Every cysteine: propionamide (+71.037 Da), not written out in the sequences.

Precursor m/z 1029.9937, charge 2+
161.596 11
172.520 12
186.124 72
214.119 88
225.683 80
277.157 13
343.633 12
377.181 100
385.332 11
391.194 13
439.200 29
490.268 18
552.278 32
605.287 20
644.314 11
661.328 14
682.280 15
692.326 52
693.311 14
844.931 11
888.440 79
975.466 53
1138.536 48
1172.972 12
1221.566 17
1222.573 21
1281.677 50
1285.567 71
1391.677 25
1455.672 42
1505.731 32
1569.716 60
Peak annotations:
605.287 y5
692.326 y6
888.440 y8
975.466 y9
1138.536 y10
1285.567 y11
1455.672 y13
1569.716 y14
214.119 b2
377.181 b3
490.268 b4
661.328 b6
1221.566 y11-CH4SO
1391.677 y13-CH4SO
186.124 a2
277.157 int YI
391.194 int YIN
1222.573 y11-CH4SO M+1
Interpretation: NVYINGIM(ox)YSPVSNTNEK [0.99]
Monoisotopic mass: 2057.9728 Da; Neutral mass: 2057.973 Da; Stretches of unproven order: N1-V2, P11-V12, N14-K18

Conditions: Proteolytic enzyme: trypsin. Instrument used: Orbitrap Exploris 240. Fragmentation used: HCD.